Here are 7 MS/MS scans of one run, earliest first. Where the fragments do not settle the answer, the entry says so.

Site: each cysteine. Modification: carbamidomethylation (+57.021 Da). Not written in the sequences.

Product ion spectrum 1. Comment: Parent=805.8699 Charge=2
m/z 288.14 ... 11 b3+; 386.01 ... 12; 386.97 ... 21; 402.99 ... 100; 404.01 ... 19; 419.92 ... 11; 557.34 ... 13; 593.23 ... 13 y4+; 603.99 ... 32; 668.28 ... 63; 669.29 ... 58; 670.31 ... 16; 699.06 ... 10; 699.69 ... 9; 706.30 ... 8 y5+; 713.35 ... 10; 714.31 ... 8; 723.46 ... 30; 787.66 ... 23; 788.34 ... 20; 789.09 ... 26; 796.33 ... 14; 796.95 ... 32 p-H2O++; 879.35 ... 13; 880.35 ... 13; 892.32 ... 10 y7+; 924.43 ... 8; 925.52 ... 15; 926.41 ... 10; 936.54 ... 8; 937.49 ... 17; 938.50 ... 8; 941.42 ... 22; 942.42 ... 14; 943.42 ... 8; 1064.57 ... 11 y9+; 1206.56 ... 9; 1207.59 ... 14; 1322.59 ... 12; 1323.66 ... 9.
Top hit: SVTTSATADAIEECR
Estimated confidence: highly likely, 90%
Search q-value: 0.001; Observed mass: 1609.725 Da; Order not fixed by the main ion series: S1-T3, T4-A6, T7-A8, D9-A10, E12-R15

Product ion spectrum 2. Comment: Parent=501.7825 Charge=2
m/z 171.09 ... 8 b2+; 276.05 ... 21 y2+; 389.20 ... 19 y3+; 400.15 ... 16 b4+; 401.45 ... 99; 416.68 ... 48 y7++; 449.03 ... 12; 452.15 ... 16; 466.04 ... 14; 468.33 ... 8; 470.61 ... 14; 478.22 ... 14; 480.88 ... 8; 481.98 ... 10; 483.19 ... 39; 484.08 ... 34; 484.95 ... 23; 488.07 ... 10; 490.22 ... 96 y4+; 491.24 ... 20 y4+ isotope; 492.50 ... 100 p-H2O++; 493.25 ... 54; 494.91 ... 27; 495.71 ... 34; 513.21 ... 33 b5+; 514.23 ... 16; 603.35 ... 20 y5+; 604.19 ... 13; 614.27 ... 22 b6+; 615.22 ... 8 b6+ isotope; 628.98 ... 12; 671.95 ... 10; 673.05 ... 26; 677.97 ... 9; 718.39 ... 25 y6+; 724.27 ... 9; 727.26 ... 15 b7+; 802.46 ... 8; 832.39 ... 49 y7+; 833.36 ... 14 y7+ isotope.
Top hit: GLNDITLTR
Estimated confidence: almost certain, 99%
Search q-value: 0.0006; Observed mass: 1001.550 Da; Order not fixed by the main ion series: G1-L2, T8-R9

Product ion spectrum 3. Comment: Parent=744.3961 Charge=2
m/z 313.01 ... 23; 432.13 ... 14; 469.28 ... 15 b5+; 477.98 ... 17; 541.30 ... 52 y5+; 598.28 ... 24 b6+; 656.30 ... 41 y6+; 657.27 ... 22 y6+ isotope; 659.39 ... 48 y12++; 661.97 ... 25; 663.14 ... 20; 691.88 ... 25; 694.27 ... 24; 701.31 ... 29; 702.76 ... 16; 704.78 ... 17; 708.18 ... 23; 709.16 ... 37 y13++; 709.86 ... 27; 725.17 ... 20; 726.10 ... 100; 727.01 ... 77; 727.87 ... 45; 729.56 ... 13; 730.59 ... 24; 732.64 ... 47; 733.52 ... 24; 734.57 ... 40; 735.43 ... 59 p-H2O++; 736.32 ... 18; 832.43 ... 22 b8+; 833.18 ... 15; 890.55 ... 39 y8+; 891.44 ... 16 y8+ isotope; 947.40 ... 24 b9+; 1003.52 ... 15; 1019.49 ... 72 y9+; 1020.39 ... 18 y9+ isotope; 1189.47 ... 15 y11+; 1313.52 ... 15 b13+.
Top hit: AVQGIEFSDPVAVR
Estimated confidence: almost certain, 99%
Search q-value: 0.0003; Observed mass: 1486.778 Da; Order not fixed by the main ion series: G4-I5, F7-S8, P10-V13

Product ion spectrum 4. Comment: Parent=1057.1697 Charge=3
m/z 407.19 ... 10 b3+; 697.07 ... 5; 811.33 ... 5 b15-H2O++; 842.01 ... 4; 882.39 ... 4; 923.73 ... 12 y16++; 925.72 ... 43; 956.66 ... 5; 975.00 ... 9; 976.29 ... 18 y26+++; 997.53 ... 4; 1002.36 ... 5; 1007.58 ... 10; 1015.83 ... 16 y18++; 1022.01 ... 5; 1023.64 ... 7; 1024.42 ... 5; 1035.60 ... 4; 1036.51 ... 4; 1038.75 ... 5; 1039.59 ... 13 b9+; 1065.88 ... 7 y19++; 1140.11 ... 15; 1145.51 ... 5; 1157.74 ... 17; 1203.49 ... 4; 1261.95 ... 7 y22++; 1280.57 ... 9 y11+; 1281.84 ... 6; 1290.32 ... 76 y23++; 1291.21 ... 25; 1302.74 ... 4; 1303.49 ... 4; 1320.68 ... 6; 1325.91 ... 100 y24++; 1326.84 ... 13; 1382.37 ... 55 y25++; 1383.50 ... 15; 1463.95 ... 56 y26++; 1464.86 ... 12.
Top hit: NEYLAGDEFTLADLSHLPDSQYIVSSER
Estimated confidence: about even, 45%
Other candidates: NEYLAGDEFTLADLSHLPDSQYLVSSER, about even, 45%
Observed mass: 3168.487 Da

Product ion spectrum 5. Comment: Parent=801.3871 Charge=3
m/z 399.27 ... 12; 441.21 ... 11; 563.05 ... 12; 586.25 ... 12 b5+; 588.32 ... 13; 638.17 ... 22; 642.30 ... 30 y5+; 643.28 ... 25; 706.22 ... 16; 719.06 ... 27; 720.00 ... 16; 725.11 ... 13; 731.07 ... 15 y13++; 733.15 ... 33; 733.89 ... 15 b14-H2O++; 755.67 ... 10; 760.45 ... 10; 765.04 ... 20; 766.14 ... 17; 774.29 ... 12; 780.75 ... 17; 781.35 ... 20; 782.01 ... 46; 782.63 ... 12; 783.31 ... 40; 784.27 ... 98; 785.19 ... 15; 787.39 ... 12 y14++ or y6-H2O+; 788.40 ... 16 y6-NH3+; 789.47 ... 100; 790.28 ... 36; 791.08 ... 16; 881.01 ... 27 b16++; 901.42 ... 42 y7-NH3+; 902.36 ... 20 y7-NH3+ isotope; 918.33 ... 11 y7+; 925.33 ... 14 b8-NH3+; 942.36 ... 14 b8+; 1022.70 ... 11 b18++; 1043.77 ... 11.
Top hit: GNPMWNELPVSASTLYPWDPK
Estimated confidence: highly likely, 90%
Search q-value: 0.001; Observed mass: 2401.139 Da; Order not fixed by the main ion series: G1-W5, N6-L8, P9-T14, L15-Y16, P17-W18, D19-K21

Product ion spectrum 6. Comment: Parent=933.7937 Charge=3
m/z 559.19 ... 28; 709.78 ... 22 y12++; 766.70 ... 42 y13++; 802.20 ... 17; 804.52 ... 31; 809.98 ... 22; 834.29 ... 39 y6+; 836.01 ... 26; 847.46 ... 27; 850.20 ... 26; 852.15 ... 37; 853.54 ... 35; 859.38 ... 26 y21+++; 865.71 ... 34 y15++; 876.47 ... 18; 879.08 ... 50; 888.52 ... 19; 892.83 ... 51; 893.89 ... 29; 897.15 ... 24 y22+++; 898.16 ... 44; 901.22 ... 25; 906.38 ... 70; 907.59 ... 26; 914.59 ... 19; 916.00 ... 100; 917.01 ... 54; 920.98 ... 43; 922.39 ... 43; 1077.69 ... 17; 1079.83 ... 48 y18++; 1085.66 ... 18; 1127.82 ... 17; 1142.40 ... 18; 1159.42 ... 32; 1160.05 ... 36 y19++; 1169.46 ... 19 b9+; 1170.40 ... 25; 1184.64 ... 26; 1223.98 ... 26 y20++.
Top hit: [-17.0265]-QIQECNWQVVNVTTPANYFHVLR
Estimated confidence: highly likely, 90%
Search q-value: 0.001; Observed mass: 2798.359 Da; Order not fixed by the main ion series: N6-Q8, V12-N17, Y18-R23

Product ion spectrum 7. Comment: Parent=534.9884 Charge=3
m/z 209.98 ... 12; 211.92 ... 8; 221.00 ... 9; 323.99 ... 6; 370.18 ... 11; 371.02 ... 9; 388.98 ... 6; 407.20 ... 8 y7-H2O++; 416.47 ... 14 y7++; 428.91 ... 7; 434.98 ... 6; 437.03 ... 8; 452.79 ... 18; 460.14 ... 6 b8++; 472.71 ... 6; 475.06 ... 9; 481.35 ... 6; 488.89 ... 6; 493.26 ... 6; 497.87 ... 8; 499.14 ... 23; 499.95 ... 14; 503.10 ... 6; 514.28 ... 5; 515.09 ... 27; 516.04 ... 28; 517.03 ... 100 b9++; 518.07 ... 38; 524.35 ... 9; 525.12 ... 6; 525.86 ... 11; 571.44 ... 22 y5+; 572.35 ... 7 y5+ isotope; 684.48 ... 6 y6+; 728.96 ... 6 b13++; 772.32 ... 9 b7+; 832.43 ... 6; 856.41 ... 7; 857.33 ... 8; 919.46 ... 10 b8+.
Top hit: VPSFLVEFITPIIK
Estimated confidence: about even, 60%
Other candidates: another sequence or form, about even, 40%
Observed mass: 1601.943 Da

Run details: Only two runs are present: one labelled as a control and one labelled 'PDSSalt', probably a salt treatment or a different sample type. The digest was prepared with trypsin. Fragmentation: CID. Fragments were measured at unit resolution, so match them within 0.5 m/z.